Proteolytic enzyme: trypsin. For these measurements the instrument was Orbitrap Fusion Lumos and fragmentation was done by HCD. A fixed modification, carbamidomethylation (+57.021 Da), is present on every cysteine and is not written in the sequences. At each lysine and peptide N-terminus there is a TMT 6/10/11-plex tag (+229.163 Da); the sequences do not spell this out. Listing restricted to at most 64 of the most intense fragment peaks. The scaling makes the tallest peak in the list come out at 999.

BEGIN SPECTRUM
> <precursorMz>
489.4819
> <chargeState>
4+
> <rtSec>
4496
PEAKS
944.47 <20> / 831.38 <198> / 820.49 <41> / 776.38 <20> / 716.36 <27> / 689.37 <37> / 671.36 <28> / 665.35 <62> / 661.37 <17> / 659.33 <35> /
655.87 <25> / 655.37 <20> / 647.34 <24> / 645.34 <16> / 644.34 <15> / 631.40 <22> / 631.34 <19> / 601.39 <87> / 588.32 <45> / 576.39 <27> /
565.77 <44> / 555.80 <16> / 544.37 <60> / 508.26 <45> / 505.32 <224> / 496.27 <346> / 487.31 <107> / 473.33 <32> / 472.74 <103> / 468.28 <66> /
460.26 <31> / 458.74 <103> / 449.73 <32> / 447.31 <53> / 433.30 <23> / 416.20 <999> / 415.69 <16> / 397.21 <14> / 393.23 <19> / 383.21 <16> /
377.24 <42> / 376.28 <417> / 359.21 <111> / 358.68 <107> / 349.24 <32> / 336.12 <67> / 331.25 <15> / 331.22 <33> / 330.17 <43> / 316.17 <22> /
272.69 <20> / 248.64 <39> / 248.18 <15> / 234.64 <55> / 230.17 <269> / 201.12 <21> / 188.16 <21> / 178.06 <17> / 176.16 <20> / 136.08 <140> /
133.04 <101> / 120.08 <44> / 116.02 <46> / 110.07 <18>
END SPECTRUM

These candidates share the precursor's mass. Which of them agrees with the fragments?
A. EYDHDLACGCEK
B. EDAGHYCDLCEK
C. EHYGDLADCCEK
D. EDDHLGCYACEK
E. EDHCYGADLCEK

The peptide is EHYGDLADCCEK (C). b and y ions matched: 4 for A, 4 for B, 16 for C, 4 for D and 4 for E.

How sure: almost certain
Assigned peaks:
376.28,y(1)
505.32,y(2)
665.35,y(3)
359.21,b(1)
496.27,b(2)
248.64,b(2)(2+)
659.33,b(3)
330.17,b(3)(2+)
716.36,b(4)
358.68,b(4)(2+)
831.38,b(5)
416.20,b(5)(2+)
944.47,b(6)
472.74,b(6)(2+)
508.26,b(7)(2+)
565.77,b(8)(2+)
487.31,y(2)-H2O
647.34,y(3)-H2O
331.22,a(1)
468.28,a(2)
631.34,a(3)
336.12,internal YGD
110.07,immonium H
133.04,immonium C(cam)
136.08,immonium Y
230.17,intact tag
Another precursor seems to contribute: TEQTFSPAK (3+), giving y(2) 447.31, b(2) 460.26, y(3) 544.37, b(3) 588.32, y(4) 631.40, b(4) 689.37